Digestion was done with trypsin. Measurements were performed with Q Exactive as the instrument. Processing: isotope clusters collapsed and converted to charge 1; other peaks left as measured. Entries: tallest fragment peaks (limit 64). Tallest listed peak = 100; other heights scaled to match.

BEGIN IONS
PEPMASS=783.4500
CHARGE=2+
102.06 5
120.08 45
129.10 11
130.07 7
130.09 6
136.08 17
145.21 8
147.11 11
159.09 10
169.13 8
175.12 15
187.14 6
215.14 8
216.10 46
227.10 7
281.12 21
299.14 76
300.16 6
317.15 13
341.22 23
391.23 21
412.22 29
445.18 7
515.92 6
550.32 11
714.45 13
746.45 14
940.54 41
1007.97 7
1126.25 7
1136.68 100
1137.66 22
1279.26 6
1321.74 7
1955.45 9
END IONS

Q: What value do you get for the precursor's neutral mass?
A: 1564.885 Da, calculated as (m/z − 1.00728) × 2.

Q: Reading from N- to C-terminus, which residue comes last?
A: Lysine (K)

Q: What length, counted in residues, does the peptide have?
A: Its length is 14 residues.

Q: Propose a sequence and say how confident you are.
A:
* NTTLPVPEPLLPFK: confident, 99%

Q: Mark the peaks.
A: 102.06 immonium E, 120.08 immonium F, 129.10 y1-H2O, 130.09 y1-NH3, 147.11 y1, 187.14 int. TL-CO, 215.14 int. TL, 216.10 b2, 227.10 int. PE, 299.14 b3-H2O, 317.15 b3, 391.23 y3, 412.22 b4-H2O, 550.32 int. PEPLL, 714.45 y6, 940.54 y8, 1136.68 y10

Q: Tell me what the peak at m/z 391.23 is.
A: Ion y3 is the peak at m/z 391.23: the last 3 residues (PFK), charge 1+.

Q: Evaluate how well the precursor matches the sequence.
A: Calc. m/z 783.4505, error -0.7 ppm.